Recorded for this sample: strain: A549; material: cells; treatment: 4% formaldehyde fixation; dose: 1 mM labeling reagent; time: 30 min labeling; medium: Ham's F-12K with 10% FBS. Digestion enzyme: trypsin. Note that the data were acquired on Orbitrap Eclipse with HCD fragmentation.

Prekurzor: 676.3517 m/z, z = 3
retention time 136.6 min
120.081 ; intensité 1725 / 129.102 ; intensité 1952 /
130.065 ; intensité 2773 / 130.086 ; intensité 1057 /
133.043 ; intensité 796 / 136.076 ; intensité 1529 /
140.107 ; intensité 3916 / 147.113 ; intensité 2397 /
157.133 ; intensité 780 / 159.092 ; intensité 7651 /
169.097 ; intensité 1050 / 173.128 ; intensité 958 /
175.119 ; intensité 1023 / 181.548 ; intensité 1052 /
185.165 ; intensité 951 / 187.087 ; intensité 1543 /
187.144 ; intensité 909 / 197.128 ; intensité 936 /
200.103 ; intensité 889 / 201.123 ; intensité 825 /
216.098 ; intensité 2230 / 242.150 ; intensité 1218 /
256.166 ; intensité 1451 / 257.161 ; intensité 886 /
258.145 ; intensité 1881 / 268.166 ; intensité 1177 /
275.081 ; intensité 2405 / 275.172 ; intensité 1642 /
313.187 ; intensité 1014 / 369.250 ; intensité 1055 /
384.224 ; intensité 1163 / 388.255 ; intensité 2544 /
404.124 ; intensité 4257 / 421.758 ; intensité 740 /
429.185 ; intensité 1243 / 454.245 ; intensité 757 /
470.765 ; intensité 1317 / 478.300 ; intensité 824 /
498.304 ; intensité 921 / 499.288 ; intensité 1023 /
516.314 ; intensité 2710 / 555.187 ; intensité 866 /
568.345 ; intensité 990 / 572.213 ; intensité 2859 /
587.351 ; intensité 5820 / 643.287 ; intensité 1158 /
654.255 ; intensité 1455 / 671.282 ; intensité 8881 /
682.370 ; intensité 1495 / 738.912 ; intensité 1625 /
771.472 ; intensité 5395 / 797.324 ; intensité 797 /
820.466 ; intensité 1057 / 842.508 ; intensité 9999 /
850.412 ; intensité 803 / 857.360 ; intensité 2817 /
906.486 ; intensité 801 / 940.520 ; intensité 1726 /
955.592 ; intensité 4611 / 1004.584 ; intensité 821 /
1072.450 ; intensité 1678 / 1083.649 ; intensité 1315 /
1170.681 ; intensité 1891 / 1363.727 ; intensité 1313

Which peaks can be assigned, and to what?
147.113 -> y1 +K, 275.172 -> y2 +Q, 388.255 -> y3 +L, 516.314 -> y4 +Q, 587.351 -> y5 +A, 771.472 -> y6 +K[Propionyl], 842.508 -> y7 +A, 421.758 -> y7++, 955.592 -> y8 +L, 478.300 -> y8++, 1083.649 -> y9 +Q, 1170.681 -> y10 +S, 275.081 -> b2 +C[Carbamidomethyl]N, 404.124 -> b3 +E, 572.213 -> b5 +PA, 671.282 -> b6 +V, 857.360 -> b7 +W, 1072.450 -> b9 +SQ, 129.102 -> y1-H2O, 130.086 -> y1-NH3, 257.161 -> y2-H2O, 258.145 -> y2-NH3, 498.304 -> y4-H2O, 499.288 -> y4-NH3, 555.187 -> b5-NH3, 654.255 -> b6-NH3, 133.043 -> a1, 643.287 -> a6, 169.097 -> internal PA, 200.103 -> internal AQ, 216.098 -> internal SQ, 242.150 -> internal QL, 256.166 -> internal AK[Propionyl], 268.166 -> internal PAV, 313.187 -> internal QLA, 369.250 -> internal LAK[Propionyl], 384.224 -> internal K[Propionyl]AQ, 454.245 -> internal PAVW, 159.092 -> immonium W

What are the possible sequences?
C[Carbamidomethyl]NEPAVWSQLAK[Propionyl]AQLQK - 0.90